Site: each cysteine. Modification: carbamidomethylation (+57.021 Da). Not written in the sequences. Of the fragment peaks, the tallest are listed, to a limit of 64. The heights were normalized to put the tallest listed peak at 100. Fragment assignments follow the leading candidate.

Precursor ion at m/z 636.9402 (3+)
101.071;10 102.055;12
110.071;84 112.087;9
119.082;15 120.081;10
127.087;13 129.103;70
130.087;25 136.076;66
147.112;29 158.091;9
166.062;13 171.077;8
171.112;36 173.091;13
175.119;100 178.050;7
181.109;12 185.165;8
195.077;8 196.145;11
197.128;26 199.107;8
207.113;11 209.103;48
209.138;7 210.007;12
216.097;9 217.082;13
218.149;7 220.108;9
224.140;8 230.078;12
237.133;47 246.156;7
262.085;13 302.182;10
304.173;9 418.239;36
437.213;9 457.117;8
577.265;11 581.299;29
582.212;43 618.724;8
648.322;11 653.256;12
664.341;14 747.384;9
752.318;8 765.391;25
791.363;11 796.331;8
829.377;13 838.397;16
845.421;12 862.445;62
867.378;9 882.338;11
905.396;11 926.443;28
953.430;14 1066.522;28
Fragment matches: 175.119: y1, 418.239: y4, 581.299: y5, 829.377: y7, 926.443: y8, 237.133: b2, 582.212: b5, 653.256: b6, 882.338: b8, 158.091: y1-NH3, 664.341: y6-CH4SO, 765.391: y7-CH4SO, 209.138: a2, 110.071: imm. H, 112.087: imm. R-NH3, 136.076: imm. Y
Proposed sequence: VHDDDANDTPTM(ox)YGSVR
Conf.: high, 99%
Mods: oxidation on M12; Chemical formula: C77H117N23O32S; Matched intensity: 42%; Cleavages seen: 9 of 16; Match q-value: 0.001; Taxon: Phaeodactylum tricornutum

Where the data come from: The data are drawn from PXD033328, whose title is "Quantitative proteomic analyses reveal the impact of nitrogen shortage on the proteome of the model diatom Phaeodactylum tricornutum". The sample derives from Phaeodactylum tricornutum. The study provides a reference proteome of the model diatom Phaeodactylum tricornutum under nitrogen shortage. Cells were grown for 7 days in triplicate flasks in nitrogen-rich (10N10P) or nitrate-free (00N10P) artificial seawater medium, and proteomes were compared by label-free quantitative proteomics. The protease here was trypsin. Spectra from Q Exactive HF, fragmentation method HCD.